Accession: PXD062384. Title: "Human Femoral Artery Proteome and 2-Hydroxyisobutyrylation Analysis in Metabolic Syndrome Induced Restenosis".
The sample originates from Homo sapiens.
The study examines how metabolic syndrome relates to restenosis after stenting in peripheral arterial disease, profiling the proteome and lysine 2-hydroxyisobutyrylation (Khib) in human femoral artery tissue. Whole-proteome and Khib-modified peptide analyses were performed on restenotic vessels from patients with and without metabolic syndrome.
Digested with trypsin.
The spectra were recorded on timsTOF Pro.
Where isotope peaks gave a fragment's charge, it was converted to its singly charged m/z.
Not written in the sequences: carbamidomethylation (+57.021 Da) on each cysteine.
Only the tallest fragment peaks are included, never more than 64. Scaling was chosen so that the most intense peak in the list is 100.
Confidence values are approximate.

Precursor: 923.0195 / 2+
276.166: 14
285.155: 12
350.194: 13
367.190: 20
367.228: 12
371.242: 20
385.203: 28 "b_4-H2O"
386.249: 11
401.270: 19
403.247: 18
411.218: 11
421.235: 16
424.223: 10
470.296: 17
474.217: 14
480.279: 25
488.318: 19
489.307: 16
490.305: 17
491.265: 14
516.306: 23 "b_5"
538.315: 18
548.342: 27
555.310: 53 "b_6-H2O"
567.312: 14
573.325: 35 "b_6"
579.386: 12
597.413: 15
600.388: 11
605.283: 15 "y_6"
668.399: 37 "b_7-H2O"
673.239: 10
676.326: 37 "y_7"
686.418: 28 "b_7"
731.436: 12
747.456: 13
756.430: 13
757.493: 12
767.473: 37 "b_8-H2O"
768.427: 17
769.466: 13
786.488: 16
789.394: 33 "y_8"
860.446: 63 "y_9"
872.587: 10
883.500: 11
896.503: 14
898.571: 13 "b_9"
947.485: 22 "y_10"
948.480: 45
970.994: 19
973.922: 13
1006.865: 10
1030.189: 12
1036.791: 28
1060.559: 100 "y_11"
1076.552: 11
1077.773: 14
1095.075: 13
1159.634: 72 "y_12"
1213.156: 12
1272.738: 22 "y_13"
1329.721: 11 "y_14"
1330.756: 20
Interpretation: SLTTLGLVISALADQSAGK
Reliability: very high, 99%
Mods: none
Molecular formula: C80H141N21O28
Error: -0.6 ppm
Explained intensity: 46%
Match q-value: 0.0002
Residues the ladder does not order: S1-L5, D14-K19